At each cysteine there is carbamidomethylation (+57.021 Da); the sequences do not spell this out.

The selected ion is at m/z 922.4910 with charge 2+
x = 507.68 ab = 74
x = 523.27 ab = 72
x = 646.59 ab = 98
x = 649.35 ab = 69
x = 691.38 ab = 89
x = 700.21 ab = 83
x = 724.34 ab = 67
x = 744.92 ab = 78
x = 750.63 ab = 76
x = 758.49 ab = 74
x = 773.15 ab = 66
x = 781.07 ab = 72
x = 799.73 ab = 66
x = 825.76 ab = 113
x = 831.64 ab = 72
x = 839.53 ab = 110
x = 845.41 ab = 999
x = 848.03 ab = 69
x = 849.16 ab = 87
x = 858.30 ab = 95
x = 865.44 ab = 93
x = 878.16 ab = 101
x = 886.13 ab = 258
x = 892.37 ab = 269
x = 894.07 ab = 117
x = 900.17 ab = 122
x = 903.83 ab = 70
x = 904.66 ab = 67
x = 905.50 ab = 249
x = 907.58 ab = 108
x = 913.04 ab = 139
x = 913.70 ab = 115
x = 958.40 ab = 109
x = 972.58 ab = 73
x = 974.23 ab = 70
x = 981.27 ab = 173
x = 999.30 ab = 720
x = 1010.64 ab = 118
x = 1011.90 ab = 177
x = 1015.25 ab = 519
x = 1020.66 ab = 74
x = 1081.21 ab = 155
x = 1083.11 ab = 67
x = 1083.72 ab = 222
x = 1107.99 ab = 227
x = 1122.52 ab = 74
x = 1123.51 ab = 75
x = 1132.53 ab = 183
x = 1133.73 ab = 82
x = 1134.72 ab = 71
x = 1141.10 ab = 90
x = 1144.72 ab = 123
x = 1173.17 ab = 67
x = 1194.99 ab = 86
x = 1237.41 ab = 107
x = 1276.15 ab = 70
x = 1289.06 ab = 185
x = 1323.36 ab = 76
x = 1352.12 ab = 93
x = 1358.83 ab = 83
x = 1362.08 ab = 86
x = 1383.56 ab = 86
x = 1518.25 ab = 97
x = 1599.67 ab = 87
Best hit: LIVCITEGIPVQDMQK, 99%
Mods: only the fixed ones
Monoisotopic mass: 1842.9583 Da
Precursor mass error: +4.9 ppm
Explained intensity: 36%
Bond coverage: 5 of 15
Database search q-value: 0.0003
Protein match: Succinate--CoA ligase [ADP-forming] subunit alpha (sucD, B2UMH4)
Precursor neutral mass: 1842.967 Da
Marked peaks: 845.41 [y7+], 999.30 [b9+], 1015.25 [y9+], 886.13 [b8+], 981.27 [b9-H2O+], 958.40 [y8+], 858.30 [a8+], 1599.67 [y14-H2O+], 700.21 [b6+], 649.35 [y5+]

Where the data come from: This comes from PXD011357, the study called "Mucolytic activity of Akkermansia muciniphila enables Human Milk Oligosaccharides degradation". The sample derives from Akkermansia muciniphila ATCC BAA-835. The study asks whether Akkermansia muciniphila can grow on human milk and degrade human milk oligosaccharides using its mucin-degrading enzymes. Label-free proteomics compared cells grown in basal medium with purified mucin (15 h) against cells grown with 10% human milk (48 h), with 4 biological replicates each and each gel lane cut into three slices. Sample details: strain: Muc T (ATCC BAA-835); material: cells; genotype: wild type; medium: basal medium with 0.5% purified mucin; time: 15 h. Enzyme used for proteolysis: trypsin. How were the spectra acquired? On LTQ Orbitrap, using CID. Fragments were measured at unit resolution, so match them within 0.5 m/z.